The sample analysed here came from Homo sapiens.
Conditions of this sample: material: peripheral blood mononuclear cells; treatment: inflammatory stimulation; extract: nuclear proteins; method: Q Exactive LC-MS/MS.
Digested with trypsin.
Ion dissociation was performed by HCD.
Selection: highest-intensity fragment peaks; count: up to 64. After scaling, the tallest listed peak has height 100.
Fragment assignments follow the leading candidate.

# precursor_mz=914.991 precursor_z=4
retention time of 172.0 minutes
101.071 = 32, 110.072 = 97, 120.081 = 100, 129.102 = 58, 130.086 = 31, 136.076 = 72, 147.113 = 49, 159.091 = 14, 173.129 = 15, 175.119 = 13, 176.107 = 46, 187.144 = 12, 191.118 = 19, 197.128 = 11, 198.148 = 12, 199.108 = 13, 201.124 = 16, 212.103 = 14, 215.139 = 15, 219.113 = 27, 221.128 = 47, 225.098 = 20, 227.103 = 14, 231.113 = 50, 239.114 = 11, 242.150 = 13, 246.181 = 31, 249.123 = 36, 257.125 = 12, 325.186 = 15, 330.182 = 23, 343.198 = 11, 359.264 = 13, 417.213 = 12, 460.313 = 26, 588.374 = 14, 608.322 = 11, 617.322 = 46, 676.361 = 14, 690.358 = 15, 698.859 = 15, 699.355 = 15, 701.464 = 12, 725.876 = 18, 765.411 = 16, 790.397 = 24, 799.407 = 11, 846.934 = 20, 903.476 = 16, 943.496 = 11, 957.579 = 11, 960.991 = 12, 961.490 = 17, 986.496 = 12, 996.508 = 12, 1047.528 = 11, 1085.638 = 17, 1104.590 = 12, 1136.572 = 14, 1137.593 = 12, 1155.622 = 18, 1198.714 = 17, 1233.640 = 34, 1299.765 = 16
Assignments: 147.113 y1 +K, 246.181 y2 +V, 359.264 y3 +L, 460.313 y4 +T, 588.374 y5 +Q, 701.464 y6 +I, 957.579 y8 +QQ, 1085.638 y9 +Q, 1198.714 y10 +L, 1299.765 y11 +T, 249.123 b2 +FT, 799.407 b7, 1155.622 b10 +KLD, 690.358 b12(2+) +SH, 725.876 b13(2+) +A, 790.397 b14(2+) +E, 846.934 b15(2+) +L, 903.476 b16(2+) +L, 960.991 b17(2+) +D, 996.508 b18(2+) +A, 943.496 b25(3+), 129.102 y1-H2O, 130.086 y1-NH3, 231.113 b2-H2O, 330.182 b3-H2O, 417.213 b4-H2O, 1137.593 b10-H2O, 221.128 a2, 173.129 int(TV-CO), 187.144 int(TL-CO), 197.128 int(TL-H2O), 201.124 int(TV), 215.139 int(TL), 225.098 int(SH), 239.114 int(HT), 242.150 int(LQ), 257.125 int(QQ), 325.186 int(TLQ-H2O), 343.198 int(TLQ), 101.071 imm(Q), 110.072 imm(H), 120.081 imm(F), 961.490 b17(2+) iso1
Match: FTVSLNHKLDSHAELLDATQHTLQQQIQTLVK, 99%
PTMs: none | Backbone bonds with an ion: 21 of 31 | Protein match: Arf-GAP with coiled-coil, ANK repeat and PH domain-containing protein 1 (ACAP1, Q15027) | Neutral mass: 3655.935 Da